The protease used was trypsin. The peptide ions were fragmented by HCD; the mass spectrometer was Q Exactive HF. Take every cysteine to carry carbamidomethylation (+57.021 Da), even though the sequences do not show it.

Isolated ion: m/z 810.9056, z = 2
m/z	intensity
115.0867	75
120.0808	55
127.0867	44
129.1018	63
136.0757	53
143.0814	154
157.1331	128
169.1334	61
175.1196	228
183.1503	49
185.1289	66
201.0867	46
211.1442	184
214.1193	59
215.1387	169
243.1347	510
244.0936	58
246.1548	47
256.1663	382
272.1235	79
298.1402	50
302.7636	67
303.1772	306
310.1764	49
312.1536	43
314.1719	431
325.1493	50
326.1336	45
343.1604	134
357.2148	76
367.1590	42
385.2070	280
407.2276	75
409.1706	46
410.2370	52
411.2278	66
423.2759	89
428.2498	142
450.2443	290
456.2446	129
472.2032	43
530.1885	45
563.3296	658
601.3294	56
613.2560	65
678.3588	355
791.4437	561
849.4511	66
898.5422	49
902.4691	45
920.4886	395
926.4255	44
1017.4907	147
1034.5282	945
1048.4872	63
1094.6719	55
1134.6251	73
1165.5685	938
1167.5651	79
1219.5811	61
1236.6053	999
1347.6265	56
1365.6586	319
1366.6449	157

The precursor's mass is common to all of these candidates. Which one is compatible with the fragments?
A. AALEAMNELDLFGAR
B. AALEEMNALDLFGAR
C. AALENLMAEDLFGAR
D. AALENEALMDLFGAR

A, i.e. AALEAMNELDLFGAR. A count of matched b and y ions gives 16 for A, 12 for B, 11 for C and 11 for D.

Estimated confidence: confident
Peak identities:
| m/z | ion |
|---|---|
| 175.1196 | y1 |
| 246.1548 | y2 |
| 303.1772 | y3 |
| 450.2443 | y4 |
| 563.3296 | y5 |
| 678.3588 | y6 |
| 791.4437 | y7 |
| 920.4886 | y8 |
| 1034.5282 | y9 |
| 1165.5685 | y10 |
| 1236.6053 | y11 |
| 1365.6586 | y12 |
| 143.0814 | b2 |
| 256.1663 | b3 |
| 385.2070 | b4 |
| 456.2446 | b5 |
| 902.4691 | y8-H2O |
| 1017.4907 | y9-NH3 |
| 1219.5811 | y11-NH3 |
| 1347.6265 | y12-H2O |
| 926.4255 | b9-NH3 |
| 115.0867 | a2 |
| 357.2148 | a4 |
| 428.2498 | a5 |
| 157.1331 | internal-AL-CO |
| 185.1289 | internal-AL |
| 201.0867 | internal-EA |
| 215.1387 | internal-LE-CO |
| 243.1347 | internal-LE |
| 244.0936 | internal-NE |
| 314.1719 | internal-ALE |
| 472.2032 | internal-NELD |
| 120.0808 | F immonium |